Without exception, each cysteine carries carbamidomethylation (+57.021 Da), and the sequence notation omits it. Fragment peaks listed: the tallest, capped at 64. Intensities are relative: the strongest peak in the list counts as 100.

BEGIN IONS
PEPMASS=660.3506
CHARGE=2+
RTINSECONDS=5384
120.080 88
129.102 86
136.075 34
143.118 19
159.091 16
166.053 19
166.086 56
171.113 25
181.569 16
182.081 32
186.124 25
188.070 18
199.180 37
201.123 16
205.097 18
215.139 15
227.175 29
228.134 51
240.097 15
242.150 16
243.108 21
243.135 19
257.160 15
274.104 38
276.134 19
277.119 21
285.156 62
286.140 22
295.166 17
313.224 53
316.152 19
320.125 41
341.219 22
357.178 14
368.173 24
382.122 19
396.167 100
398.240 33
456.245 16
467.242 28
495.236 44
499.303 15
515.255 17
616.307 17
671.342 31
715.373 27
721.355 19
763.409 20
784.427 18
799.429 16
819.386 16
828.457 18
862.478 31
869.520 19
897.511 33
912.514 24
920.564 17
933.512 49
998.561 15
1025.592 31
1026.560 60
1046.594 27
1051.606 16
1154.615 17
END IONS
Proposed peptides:
#1 SGELAVRALEQF	99%
PTMs: none | Explained intensity: 28% | Cleavages seen: 8 of 11 | Protein: Very long-chain specific acyl-CoA dehydrogenase, mitochondrial (ACADVL, P49748) | Protein's organism: Homo sapiens | Observed mass: 1318.687 Da | Cleavage: one end was not made by the enzyme | Order not fixed by the main ion series: S1-E3, R7-A8
Ion assignments: imm. F (120.080); b10 (1026.560); y1 (166.086); y8 (933.512); b3 (274.104); b9 (897.511); y7 (862.478); y9 (1046.594); y2-NH3 (277.119); y6 (763.409); y2-H2O (276.134); a9 (869.520); b8 (784.427); b11 (1154.615); a10 (998.561)

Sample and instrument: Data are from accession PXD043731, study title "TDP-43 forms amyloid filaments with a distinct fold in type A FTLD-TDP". Sample organism: Homo sapiens. enzyme=chymotrypsin. Setup: Orbitrap Eclipse, HCD.